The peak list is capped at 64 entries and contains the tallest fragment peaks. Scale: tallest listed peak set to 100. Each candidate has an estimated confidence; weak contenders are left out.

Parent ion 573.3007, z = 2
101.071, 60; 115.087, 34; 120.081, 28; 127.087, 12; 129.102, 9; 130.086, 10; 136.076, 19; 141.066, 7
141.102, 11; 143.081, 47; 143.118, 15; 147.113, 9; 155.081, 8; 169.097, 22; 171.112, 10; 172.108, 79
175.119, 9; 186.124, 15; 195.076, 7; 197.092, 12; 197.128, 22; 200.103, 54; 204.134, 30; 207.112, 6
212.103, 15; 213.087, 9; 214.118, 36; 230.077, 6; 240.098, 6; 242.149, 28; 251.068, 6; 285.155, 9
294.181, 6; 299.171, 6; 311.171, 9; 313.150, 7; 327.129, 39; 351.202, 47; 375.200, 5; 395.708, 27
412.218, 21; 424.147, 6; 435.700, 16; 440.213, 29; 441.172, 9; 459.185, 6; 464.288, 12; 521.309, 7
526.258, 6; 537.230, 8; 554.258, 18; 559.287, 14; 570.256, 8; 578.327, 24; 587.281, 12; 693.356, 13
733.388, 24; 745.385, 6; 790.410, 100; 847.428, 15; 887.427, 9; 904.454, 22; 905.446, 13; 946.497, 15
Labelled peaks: 147.113 (y1), 294.181 (y2), 521.309 (y4), 693.356 (y5), 790.410 (y6), 395.708 (y6++), 904.454 (y7), 143.081 (b2), 242.149 (b3), 129.102 (y1-H2O), 130.086 (y1-NH3), 887.427 (y7-NH3), 115.087 (a2), 285.155 (internal AVN), 311.171 (internal VNP), 375.200 (internal NLF), 120.081 (imm(F))
Sequence: AAVNPD(cam)NLFK [30%]; AAVNPDNLFK(cam) [20%]
Localization is not certain.
Neutral mass: 1144.587 Da

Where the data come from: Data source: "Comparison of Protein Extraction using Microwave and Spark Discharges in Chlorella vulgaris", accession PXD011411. Sampled organism(s): Chlorella vulgaris. Sample details: material: whole cells; treatment: spark discharge; extract: pellet; time: directly processed. Digestion was done with trypsin. Instrument = Q Exactive; fragmentation = HCD.